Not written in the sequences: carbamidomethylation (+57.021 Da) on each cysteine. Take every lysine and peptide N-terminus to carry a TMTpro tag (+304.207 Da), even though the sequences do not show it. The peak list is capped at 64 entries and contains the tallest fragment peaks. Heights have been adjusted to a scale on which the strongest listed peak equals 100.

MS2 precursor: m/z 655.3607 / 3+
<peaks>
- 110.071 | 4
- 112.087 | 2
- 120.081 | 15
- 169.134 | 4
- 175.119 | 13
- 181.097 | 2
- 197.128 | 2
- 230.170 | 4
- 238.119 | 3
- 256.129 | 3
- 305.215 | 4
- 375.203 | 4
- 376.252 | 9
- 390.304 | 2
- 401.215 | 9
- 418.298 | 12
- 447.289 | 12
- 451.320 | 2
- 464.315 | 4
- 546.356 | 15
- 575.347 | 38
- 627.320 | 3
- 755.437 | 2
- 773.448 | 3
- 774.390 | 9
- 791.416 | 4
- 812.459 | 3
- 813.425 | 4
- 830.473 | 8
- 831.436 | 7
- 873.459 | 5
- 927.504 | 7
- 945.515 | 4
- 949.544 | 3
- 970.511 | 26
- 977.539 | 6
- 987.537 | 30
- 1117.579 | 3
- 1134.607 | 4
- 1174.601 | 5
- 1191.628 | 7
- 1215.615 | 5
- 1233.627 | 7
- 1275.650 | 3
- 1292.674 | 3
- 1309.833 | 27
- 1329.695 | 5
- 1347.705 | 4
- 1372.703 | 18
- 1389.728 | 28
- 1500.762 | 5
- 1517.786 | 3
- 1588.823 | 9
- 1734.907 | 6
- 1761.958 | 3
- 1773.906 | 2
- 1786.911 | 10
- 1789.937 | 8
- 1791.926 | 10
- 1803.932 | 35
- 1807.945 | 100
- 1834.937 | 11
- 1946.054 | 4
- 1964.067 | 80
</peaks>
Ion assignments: 175.119 [y1] | 401.215 [y3] | 791.416 [y6] | 987.537 [y8] | 1134.607 [y9] | 1191.628 [y10] | 1292.674 [y11] | 1389.728 [y12] | 1517.786 [y13] | 1588.823 [y14] | 376.252 [b1] | 447.289 [b2] | 575.347 [b3] | 773.448 [b5] | 830.473 [b6] | 977.539 [b7] | 627.320 [y5-NH3] | 774.390 [y6-NH3] | 873.459 [y7-NH3] | 970.511 [y8-NH3] | 1117.579 [y9-NH3] | 1174.601 [y10-NH3] | 1275.650 [y11-NH3] | 1372.703 [y12-NH3] | 1500.762 [y13-NH3] | 755.437 [b5-H2O] | 812.459 [b6-H2O] | 949.544 [a7] | 1964.067 [precursor] | 169.134 [internal PV-CO] | 197.128 [internal PV] | 238.119 [internal PTG-H2O] | 256.129 [internal PTG] | 112.087 [imm. R-NH3] | 120.081 [imm. F] | 305.215 [tag ion]
Peptide matches:
- AAQPTGFPVFSRPER | 99%
Chemical formula: C83[13C]7H139N23[15N]2O24; From protein: Dendrin (Ddn, P50617); Taxon: Rattus norvegicus

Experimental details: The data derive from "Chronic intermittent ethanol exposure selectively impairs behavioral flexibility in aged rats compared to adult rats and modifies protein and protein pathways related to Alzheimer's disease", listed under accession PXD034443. organism=Rattus norvegicus. Enzymatic digestion was performed using trypsin. What were the spectra measured on? Q Exactive HF.